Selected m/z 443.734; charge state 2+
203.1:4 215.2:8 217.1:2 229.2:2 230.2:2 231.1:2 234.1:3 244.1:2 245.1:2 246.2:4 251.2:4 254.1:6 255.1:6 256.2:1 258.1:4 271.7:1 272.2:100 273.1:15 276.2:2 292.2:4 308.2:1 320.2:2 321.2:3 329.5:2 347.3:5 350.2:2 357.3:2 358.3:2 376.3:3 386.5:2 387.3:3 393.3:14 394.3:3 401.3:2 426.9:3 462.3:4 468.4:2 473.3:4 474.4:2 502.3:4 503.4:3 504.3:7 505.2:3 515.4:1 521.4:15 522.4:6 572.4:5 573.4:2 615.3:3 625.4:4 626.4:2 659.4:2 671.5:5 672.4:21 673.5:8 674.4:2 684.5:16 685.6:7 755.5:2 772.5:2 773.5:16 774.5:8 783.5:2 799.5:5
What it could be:
* ITGIDDPR: 0.75
* IDKEEPR: 0.20
More than one peptide fits the precursor and some of the fragments.
Assigned peaks for the leading candidate: b2 = 215.2; a3 = 244.1; y2 or b3 = 272.2; a4 = 357.3; y3 = 387.3; y4 = 502.3; y6 = 672.4; y6 13C = 673.5; a7 = 684.5; y7 = 773.5; y7 13C = 774.5

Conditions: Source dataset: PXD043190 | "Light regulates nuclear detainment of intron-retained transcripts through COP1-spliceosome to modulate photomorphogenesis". Organism of origin: Arabidopsis thaliana. Experimental condition: genotype: DCS4 overexpression (Flag tag); treatment: immunoprecipitation bait DCS4 (Flag tag). Protease for the digest: trypsin. Note that the data were acquired on Orbitrap Fusion with HCD fragmentation. Fragments were measured at unit resolution, so match them within 0.5 m/z.